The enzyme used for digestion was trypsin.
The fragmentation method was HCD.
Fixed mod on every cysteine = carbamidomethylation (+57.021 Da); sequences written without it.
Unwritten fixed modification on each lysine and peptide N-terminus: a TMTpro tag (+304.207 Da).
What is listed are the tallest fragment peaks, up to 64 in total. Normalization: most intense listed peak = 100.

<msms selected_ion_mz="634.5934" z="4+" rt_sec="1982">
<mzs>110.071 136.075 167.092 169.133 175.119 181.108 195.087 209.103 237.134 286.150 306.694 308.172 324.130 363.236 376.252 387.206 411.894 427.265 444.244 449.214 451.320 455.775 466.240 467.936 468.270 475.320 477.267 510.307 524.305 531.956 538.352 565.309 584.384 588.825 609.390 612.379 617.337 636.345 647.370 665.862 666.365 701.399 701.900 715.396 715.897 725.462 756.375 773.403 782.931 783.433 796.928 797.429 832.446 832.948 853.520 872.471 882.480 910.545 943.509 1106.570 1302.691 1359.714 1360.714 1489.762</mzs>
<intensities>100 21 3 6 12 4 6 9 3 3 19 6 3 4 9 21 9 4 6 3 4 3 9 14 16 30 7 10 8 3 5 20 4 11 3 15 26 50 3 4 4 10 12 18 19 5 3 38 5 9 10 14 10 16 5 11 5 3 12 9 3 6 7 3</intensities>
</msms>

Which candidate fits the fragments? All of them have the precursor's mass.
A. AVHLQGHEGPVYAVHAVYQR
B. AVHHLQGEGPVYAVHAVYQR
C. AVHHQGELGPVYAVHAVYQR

A; AVHLQGHEGPVYAVHAVYQR.

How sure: 0.99
Fragment matches: imm. H = 110.071, y5 = 636.345, y6 = 773.403, b2 = 475.320, b9++ = 617.337, imm. Y = 136.075, y6++ = 387.206, y4 = 565.309, b3++ = 306.694, b11++ 13C = 715.897, b11++ = 715.396, b13++ 13C = 832.948, b3 = 612.379, b12++ 13C = 797.429, y1 = 175.119, y8 = 943.509, b8++ = 588.825, y7 = 872.471, b13++ = 832.446, b12++ = 796.928, y9 = 1106.570, b9+++ = 411.894, internal HA = 209.103, b1 = 376.252, y3 = 466.240, b7++ = 524.305, y12 13C = 1360.714, b11+++ = 477.267, b10+++ = 444.244, internal AVH = 308.172, internal GH = 195.087, y12 = 1359.714, b4 = 725.462, b5 = 853.520, a3 = 584.384, b5++ = 427.265, internal HA-CO = 181.108, b10++ 13C = 666.365, b4++ = 363.236, b10++ = 665.862, y2-NH3 = 286.150, internal VH = 237.134, internal GHE = 324.130, internal GH-CO = 167.092, y3-NH3 = 449.214, y6-NH3 = 756.375, b6++ = 455.775, y11 = 1302.691, b6 = 910.545